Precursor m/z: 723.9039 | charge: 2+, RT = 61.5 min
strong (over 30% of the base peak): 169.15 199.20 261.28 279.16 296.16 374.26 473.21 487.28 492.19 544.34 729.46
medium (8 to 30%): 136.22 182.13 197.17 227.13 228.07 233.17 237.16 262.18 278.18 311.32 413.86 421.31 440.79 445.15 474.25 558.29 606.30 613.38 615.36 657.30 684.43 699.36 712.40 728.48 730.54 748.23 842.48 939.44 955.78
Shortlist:
* LLPYLVAANPVNY (confidence 99%)
Modifications: none | Error: +1.0 ppm | Bonds covered: 7 of 12 | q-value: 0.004 | Source protein: 18S rRNA aminocarboxypropyltransferase (TSR3, Q9UJK0) | Taxon: Homo sapiens | Neutral mass: 1445.793 Da | Residues the ladder does not order: P3-Y4, L5-V6, P10-V11
Assigned peaks:
mz,ion
182.13,y1
199.20,a2
227.13,b2
278.18,y2-18
296.16,y2
487.28,b4
492.19,y4
606.30,y5
699.36,b6
748.23,y7

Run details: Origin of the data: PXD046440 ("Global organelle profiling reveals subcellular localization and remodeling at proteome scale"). Organisms in this study: Homo sapiens and Human coronavirus OC43. The sample: strain: HEK293; material: cells. Cleavage enzyme: trypsin. Peptides were fragmented with HCD and the spectra were recorded on Orbitrap Fusion Lumos. MS2 resolution: low (0.5 m/z tolerance).